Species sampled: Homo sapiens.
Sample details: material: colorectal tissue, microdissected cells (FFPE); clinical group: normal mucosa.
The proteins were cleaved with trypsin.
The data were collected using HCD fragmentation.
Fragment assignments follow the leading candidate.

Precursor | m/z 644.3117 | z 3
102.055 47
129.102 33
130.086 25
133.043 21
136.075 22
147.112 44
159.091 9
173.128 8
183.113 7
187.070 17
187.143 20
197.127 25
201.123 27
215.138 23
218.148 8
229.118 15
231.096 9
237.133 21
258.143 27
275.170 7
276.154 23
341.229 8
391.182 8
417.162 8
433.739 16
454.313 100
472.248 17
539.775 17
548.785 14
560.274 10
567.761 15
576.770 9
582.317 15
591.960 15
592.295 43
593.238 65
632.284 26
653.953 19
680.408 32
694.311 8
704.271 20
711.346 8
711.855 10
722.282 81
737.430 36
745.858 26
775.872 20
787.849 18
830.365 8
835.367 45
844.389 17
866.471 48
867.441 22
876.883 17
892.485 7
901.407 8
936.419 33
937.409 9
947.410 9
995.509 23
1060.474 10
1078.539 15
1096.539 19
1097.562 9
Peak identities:
- 147.112: y1
- 276.154: y2
- 391.182: y3
- 593.238: y5
- 722.282: y6
- 835.367: y7
- 936.419: y8
- 341.229: b3
- 454.313: b4
- 680.408: b6
- 737.430: b7
- 866.471: b8
- 433.739: b8(2+)
- 995.509: b9
- 548.785: b10(2+)
- 129.102: y1-H2O
- 130.086: y1-NH3
- 258.143: y2-H2O
- 704.271: y6-H2O
- 539.775: b10-H2O(2+)
- 187.070: int. EG
- 187.143: int. TL-CO
- 197.127: int. TL-H2O
- 215.138: int. TL
- 231.096: int. ET
- 417.162: int. GEET
- 102.055: imm. E
Interpretation: ARLLPEGEETLESDDEK
How sure: 99%
Modifications: none | Formula: C80H131N21O34 | Calculated mass: 1929.9167 Da | Matched intensity: 61% | Bonds covered: 12 of 16 | Source protein: UPF0690 protein C1orf52 (C1orf52, Q8N6N3)